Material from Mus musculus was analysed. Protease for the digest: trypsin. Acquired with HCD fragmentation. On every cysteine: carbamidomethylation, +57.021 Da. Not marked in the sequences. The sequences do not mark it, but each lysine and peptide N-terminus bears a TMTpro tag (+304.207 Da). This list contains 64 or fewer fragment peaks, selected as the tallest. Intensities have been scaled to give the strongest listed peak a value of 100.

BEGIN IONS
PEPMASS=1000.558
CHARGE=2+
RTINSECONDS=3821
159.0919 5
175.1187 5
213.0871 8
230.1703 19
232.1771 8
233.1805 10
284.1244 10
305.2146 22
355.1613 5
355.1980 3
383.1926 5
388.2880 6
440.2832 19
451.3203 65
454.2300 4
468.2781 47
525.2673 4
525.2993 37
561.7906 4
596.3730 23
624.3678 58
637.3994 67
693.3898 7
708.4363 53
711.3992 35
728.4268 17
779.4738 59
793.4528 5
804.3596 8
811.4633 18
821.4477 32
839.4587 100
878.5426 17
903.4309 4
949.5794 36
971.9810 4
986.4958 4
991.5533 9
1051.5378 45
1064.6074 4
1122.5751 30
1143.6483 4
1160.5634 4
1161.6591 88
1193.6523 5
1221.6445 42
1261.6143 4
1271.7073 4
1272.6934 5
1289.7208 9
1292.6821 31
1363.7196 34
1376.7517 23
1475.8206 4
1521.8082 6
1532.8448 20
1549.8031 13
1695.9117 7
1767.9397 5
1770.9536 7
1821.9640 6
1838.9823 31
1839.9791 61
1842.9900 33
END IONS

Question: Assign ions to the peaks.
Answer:
159.0919	W immonium
213.0871	int. PD
284.1244	int. PDA
305.2146	cleaved tag
383.1926	int. PDAV
440.2832	a1
451.3203	y1
454.2300	int. PDAVA
468.2781	b1
525.2673	int. PDAVAA
525.2993	b2
596.3730	a3
624.3678	b3
637.3994	y2
693.3898	b4-H2O
708.4363	y3
711.3992	b4
779.4738	y4
811.4633	a5
821.4477	b5-H2O
839.4587	b5
878.5426	y5
949.5794	y6
991.5533	parent-H2O^2
1051.5378	b7
1064.6074	y7
1122.5751	b8
1143.6483	y8-H2O
1161.6591	y8
1193.6523	a9
1221.6445	b9
1271.7073	y9-H2O
1272.6934	y9-NH3
1289.7208	y9
1292.6821	b10
1363.7196	b11
1376.7517	y10
1475.8206	y11
1521.8082	a12
1532.8448	y12
1549.8031	b12

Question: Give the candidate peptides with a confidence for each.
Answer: YGVSQPDAVAAWK (confidence 99%)

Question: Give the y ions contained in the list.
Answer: y1, y2, y3, y4, y5, y6, y7, y8, y9, y10, y11 and y12.

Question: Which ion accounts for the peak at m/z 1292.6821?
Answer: The peak at m/z 1292.6821 belongs to b10, i.e. the first 10 residues (YGVSQPDAVA), charge 1+.

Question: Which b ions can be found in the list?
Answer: b1, b2, b3, b4, b5, b7, b8, b9, b10, b11 and b12.

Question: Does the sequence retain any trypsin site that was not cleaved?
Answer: Missed sites: 0.